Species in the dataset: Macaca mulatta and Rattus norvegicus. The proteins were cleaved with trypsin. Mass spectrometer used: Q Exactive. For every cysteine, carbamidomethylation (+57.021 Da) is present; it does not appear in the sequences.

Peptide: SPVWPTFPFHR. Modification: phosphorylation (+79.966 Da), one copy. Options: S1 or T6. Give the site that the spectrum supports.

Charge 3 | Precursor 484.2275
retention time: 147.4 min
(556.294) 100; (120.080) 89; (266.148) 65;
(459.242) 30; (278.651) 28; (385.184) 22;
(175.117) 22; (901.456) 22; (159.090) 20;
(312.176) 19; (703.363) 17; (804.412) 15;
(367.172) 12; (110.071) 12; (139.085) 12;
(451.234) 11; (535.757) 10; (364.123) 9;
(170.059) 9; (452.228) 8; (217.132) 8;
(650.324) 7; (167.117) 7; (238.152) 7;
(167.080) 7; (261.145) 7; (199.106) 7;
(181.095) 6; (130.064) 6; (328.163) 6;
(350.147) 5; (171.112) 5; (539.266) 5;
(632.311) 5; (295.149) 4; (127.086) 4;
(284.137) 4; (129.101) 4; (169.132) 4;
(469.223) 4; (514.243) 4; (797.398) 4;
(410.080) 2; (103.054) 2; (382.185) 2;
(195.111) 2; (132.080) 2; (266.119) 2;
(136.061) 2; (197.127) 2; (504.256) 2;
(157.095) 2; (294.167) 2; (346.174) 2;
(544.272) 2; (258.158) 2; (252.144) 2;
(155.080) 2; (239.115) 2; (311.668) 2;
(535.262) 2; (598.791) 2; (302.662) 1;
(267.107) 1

y7++ at 451.234, y6 at 804.412 and y7 at 901.456 can be explained by S1 but not by T6. Modified at S1: S[+79.9663]PVWPTFPFHR.

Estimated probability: 0.99
Identified fragments: 110.071: H immonium; 120.080: F immonium; 159.090: W immonium; 167.080: b2-H3PO4; 169.132: PV-CO internal; 171.112: PT-CO internal; 175.117: y1; 181.095: PT-H2O internal; 197.127: PV internal; 199.106: PT internal; 266.148: b3-H3PO4; 278.651: y4++; 284.137: WP internal; 294.167: y2-H2O; 295.149: y2-NH3; 312.176: y2; 328.163: PTF-H2O internal; 346.174: PTF internal; 364.123: b3; 367.172: WPT-H2O internal; 382.185: PFH internal; 385.184: WPT internal; 451.234: y7++; 452.228: b4-H3PO4; 459.242: y3; 535.262: y8-H2O++; 535.757: y8-NH3++; 539.266: y4-NH3; 544.272: y8++; 556.294: y4; 650.324: b6-H3PO4; 703.363: y5; 797.398: b7-H3PO4; 804.412: y6; 901.456: y7